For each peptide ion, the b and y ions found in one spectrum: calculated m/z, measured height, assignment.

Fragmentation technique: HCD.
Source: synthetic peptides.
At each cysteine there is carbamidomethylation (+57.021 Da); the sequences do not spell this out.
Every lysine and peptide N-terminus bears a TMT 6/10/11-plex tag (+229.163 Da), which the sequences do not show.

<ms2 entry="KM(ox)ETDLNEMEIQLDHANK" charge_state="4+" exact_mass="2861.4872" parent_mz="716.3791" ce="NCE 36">
<mz>294.218 349.711 376.276 407.224 432.257 463.766 490.319 527.796 540.294 561.356 584.338 587.428 596.836 653.857 698.415 718.379 768.054 783.899 813.442 835.922 848.420 892.464 904.962 926.526 949.978 968.992 1054.584 1083.047 1167.668 1296.711</mz>
<intensity>21 350 278 113 41 103 793 41 330 999 103 62 175 319 649 958 31 350 556 51 896 51 165 278 41 103 134 93 41 31</intensity>
<annotation>"b1^2+" "y4^2+" "y1" "y5^2+" "b3^2+" "y6^2+" "y2" "y7^2+" "b5^2+" "y3" "y8^2+" "b1" "b6^2+" "b7^2+" "y4" "b8^2+" "b15^3+" "b9^2+" "y5" "y12^2+" "b10^2+" "y13^2+" "b11^2+" "y6" "y14^2+" "b12^2+" "y7" "b14^2+" "y8" "y9"</annotation>
</ms2>

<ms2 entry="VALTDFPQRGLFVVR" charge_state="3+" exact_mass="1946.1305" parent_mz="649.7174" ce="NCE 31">
<mz>175.119 329.239 400.276 513.360 536.325 609.859 614.407 629.361 690.430 714.414 729.434 774.438 787.948 809.957 837.482 876.503 887.017</mz>
<intensity>100 40 20 20 20 999 10 10 30 10 440 10 50 40 60 30 50</intensity>
<annotation>"y1" "b1" "b2" "b3" "y9^2+" "y10^2+" "b4" "b9^2+" "y6" "b11^2+" "b5" "y13^2+" "b12^2+" "y14^2+" "b13^2+" "b6" "b14^2+"</annotation>
</ms2>

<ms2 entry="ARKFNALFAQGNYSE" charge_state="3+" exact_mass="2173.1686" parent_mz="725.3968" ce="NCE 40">
<mz>148.060 235.092 301.207 398.156 407.787 457.308 481.321 538.342 573.861 630.403 703.937 739.456 803.485 831.996 889.017 961.635 1075.678 1146.715 1259.799 1406.867 1477.904</mz>
<intensity>430 539 30 30 30 30 40 230 529 999 959 619 400 300 450 10 20 20 30 20 10</intensity>
<annotation>"y1" "y2" "b1" "y3" "b3^2+" "b2" "b4^2+" "b5^2+" "b6^2+" "b7^2+" "b8^2+" "b9^2+" "b10^2+" "b11^2+" "b12^2+" "b4" "b5" "b6" "b7" "b8" "b9"</annotation>
</ms2>

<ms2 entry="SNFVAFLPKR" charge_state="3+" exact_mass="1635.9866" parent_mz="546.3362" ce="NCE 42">
<mz>175.119 266.692 315.218 317.202 371.760 431.245 445.295 480.813 530.347 578.314 603.882 629.430 660.903 677.382 731.945 748.419 889.582 895.488 960.619 1008.572 1059.688 1206.756 1320.799</mz>
<intensity>659 10 230 210 80 649 80 90 80 999 90 340 100 509 160 869 150 280 280 90 80 20 10</intensity>
<annotation>"y1" "y2^2+" "y3^2+" "b1" "y4^2+" "b2" "y5^2+" "y6^2+" "y7^2+" "b3" "y8^2+" "y3" "y9^2+" "b4" "b9^2+" "b5" "y5" "b6" "y6" "b7" "y7" "y8" "y9"</annotation>
</ms2>

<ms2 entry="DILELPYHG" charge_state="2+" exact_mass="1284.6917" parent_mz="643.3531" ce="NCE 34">
<mz>213.098 345.197 376.162 458.281 473.214 571.365 586.298 605.837 700.408 813.492 910.545 1073.608</mz>
<intensity>999 130 60 170 210 200 40 50 869 749 120 230</intensity>
<annotation>"y2" "b1" "y3" "b2" "y4" "b3" "y5" "b8^2+" "b4" "b5" "b6" "b7"</annotation>
</ms2>

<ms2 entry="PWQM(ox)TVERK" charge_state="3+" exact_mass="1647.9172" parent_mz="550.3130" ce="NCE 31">
<mz>266.692 327.223 331.213 376.276 380.748 431.271 513.302 532.377</mz>
<intensity>599 30 70 999 769 260 480 80</intensity>
<annotation>"y2^2+" "b1" "y3^2+" "y1" "y4^2+" "y5^2+" "b2" "y2"</annotation>
</ms2>

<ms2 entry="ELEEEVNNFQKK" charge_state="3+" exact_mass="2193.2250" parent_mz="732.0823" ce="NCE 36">
<mz>359.213 367.270 376.276 431.300 472.297 504.834 561.855 601.339 618.877 668.411 730.382 733.534 797.454 859.425 861.592 861.975 909.986 918.517 958.493 1008.661 1072.536 1122.703 1186.579 1236.746 1333.647</mz>
<intensity>888 111 666 111 444 222 222 666 333 333 555 222 333 999 333 222 333 333 444 222 333 111 222 222 111</intensity>
<annotation>"b1" "y2^2+" "y1" "y3^2+" "b2" "y4^2+" "y5^2+" "b3" "y6^2+" "y7^2+" "b4" "y2" "y9^2+" "b5" "y3" "y10^2+" "b11^2+" "y11^2+" "b6" "y4" "b7" "y5" "b8" "y6" "b9"</annotation>
</ms2>

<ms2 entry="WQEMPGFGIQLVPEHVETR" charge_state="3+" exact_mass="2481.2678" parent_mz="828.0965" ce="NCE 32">
<mz>175.119 276.167 321.172 405.209 434.220 483.754 504.278 540.296 544.308 604.325 641.337 673.351 770.379 804.391 839.949 867.432 958.465 966.500 1079.584 1105.534 1162.555 1207.643 1275.639 1377.749 1403.698 1516.782 1615.850</mz>
<intensity>20 90 50 30 240 50 30 10 30 10 90 140 30 599 10 999 100 180 130 80 240 100 90 20 30 10 10</intensity>
<annotation>"y1" "y2" "y5^2+" "y3" "y7^2+" "y8^2+" "y4" "y9^2+" "b2" "y10^2+" "y5" "b3" "y6" "b4" "y15^2+" "y7" "b6" "y8" "y9" "b7" "b8" "y10" "b9" "y12" "b10" "b11" "b12"</annotation>
</ms2>

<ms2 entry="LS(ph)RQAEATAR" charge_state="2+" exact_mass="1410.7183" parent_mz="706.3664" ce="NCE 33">
<mz>175.119 246.156 343.254 347.204 418.241 451.744 510.253 535.243 547.283 618.321 619.311 746.379 902.480 994.492</mz>
<intensity>929 180 190 110 999 140 70 70 90 150 90 260 120 150</intensity>
<annotation>"y1" "y2" "b1" "y3" "y4" "y8^2+" "b2" "y9^2+" "y5" "y6" "b9^2+" "y7" "y8" "b6"</annotation>
</ms2>

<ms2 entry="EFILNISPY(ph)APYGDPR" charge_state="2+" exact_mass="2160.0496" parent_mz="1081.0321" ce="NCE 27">
<mz>175.119 272.172 359.213 444.220 506.281 619.365 704.336 732.449 775.373 846.492 959.576 1046.608 1115.456 1202.488 1315.572 1386.691 1429.615 1457.728 1542.699 1717.844 1802.851 1889.892</mz>
<intensity>30 999 30 20 40 80 30 80 10 70 170 180 80 90 20 20 30 40 20 10 10 180</intensity>
<annotation>"y1" "y2" "b1" "y4" "b2" "b3" "y6" "b4" "y7" "b5" "b6" "b7" "y9" "y10" "y11" "b9" "y12" "b10" "y13" "b12" "y15" "b14"</annotation>
</ms2>

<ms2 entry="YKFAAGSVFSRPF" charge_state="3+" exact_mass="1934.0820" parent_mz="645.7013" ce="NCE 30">
<mz>166.086 263.139 375.749 393.234 449.284 484.802 520.321 548.831 592.347 641.882 653.341 715.416 752.409 758.932 771.935 839.441 896.462 967.500 1038.537 1185.605</mz>
<intensity>277 929 430 166 472 999 666 319 624 763 291 305 153 277 153 180 333 333 166 111</intensity>
<annotation>"y1" "y2" "b2^2+" "b1" "b3^2+" "b4^2+" "b5^2+" "b6^2+" "b7^2+" "b8^2+" "y5" "b9^2+" "y6" "b10^2+" "y12^2+" "y7" "y8" "y9" "y10" "y11"</annotation>
</ms2>

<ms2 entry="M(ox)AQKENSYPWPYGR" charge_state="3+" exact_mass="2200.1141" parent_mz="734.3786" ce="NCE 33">
<mz>175.119 232.140 377.206 388.198 395.204 448.243 467.283 492.257 531.805 588.826 632.342 678.336 713.874 762.400 775.389 813.417 855.440 877.447 903.966 912.965 938.452 1014.008 1025.484 1139.527 1268.569</mz>
<intensity>415 91 117 65 52 39 52 558 117 117 324 130 739 65 999 117 272 156 52 545 143 78 117 91 78</intensity>
<annotation>"y1" "y2" "b1" "y6^2+" "y3" "b2" "b4^2+" "y4" "b5^2+" "b6^2+" "b7^2+" "y5" "b8^2+" "b9^2+" "y6" "y11^2+" "b10^2+" "y12^2+" "b11^2+" "y13^2+" "y7" "b13^2+" "y8" "y9" "y10"</annotation>
</ms2>